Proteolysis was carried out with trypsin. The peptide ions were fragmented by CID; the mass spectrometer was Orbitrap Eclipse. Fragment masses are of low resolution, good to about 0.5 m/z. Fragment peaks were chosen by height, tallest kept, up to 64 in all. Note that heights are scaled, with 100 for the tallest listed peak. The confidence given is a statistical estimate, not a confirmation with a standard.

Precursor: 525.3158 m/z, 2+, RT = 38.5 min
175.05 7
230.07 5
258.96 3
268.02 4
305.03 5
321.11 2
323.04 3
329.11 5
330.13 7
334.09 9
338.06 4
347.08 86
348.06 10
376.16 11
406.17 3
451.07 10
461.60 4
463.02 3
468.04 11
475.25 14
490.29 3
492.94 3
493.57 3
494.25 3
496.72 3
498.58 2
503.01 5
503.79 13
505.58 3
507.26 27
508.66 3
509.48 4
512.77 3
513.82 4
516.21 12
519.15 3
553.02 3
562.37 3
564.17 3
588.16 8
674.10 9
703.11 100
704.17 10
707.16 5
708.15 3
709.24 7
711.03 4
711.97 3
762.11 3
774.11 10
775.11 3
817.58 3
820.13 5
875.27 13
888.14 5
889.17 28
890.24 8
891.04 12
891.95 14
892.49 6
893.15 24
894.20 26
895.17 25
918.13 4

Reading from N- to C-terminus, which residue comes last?
Arginine, R.

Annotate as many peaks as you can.
y1: 175.05
y3: 347.08
y6: 674.10
b1: 376.16
b2: 475.25
b3: 588.16
b4: 703.11
b5: 774.11
b6: 875.27
y2-NH3: 258.96
prec-H2O^2: 516.21
b4+i: 704.17
b5+i: 775.11

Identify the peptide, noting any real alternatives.
1. [+304.2071]-AVIDATR, fairly confident